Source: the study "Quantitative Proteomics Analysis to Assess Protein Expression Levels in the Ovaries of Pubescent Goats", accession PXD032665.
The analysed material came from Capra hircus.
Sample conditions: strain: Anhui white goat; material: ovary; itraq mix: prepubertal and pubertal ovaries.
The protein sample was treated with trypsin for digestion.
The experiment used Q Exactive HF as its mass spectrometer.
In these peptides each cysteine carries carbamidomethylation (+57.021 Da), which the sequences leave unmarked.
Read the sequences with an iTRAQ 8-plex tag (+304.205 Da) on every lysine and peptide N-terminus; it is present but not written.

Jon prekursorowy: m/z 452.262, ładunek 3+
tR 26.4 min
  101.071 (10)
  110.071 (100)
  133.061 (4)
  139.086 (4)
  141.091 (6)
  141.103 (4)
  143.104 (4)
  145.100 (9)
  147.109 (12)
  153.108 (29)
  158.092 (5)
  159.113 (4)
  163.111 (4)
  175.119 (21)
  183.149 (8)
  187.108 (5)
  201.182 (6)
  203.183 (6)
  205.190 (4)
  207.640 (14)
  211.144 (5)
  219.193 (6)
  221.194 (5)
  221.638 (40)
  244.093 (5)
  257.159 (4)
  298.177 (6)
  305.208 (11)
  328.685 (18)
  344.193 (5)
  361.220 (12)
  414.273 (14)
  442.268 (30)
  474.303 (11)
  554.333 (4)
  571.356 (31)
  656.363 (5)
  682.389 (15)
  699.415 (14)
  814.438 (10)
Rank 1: HVDQPLSVR - near certain, 99%
Molecular formula: C52[13C]7H99N18[15N]O17
Calculated monoisotopic mass: 1353.7672 Da
Intensity explained: 75%
Cleavages seen: 7 of 8
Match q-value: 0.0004
From protein: Platelet-derived growth factor receptor beta (PDGFRB, A0A8C2NBM8)
Protein's organism: Capra hircus
Neutral mass: 1353.764 Da
Stretches of unproven order: S7-V8
Fragment matches: 101.071 (imm Q), 110.071 (imm H), 158.092 (y1-NH3), 159.113 (internal SV-CO), 175.119 (y1), 183.149 (internal PL-CO), 187.108 (internal SV), 211.144 (internal PL), 221.638 (b1++), 244.093 (internal DQ), 257.159 (y2-NH3), 298.177 (internal PLS), 328.685 (b3++), 344.193 (y3-NH3), 361.220 (y3), 414.273 (a1), 442.268 (b1), 474.303 (y4), 554.333 (y5-NH3), 571.356 (y5), 656.363 (b3), 682.389 (y6-NH3), 699.415 (y6), 814.438 (y7)